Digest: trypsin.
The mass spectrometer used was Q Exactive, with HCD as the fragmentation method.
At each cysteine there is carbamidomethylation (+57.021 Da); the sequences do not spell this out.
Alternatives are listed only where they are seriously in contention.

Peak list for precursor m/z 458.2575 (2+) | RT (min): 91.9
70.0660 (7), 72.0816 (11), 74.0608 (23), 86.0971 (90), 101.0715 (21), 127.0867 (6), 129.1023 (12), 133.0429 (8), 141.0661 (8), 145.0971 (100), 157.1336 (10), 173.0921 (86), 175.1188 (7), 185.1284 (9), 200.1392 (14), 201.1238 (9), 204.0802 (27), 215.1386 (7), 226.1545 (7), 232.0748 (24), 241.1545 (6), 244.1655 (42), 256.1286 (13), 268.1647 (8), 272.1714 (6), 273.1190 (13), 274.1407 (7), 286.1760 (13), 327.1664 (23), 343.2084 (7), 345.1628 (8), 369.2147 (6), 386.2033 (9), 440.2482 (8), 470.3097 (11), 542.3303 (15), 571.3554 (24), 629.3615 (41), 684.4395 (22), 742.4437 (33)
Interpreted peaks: {"175.1188": "y1", "272.1714": "y2", "470.3097": "y4", "571.3554": "y5", "684.4395": "y6", "232.0748": "b2", "345.1628": "b3", "133.0429": "a1", "204.0802": "a2", "268.1647": "int. ALT-H2O", "286.1760": "int. ALT", "70.0660": "immonium P", "72.0816": "immonium V", "74.0608": "immonium T", "86.0971": "immonium L/I"}
Peptide: CALTVVPR [confident]
Calculated monoisotopic mass: 914.5008 Da | Precursor error: -0.4 ppm | Intensity explained: 36% | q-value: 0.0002 | Observed mass: 914.500 Da | Residues the ladder does not order: C1-A2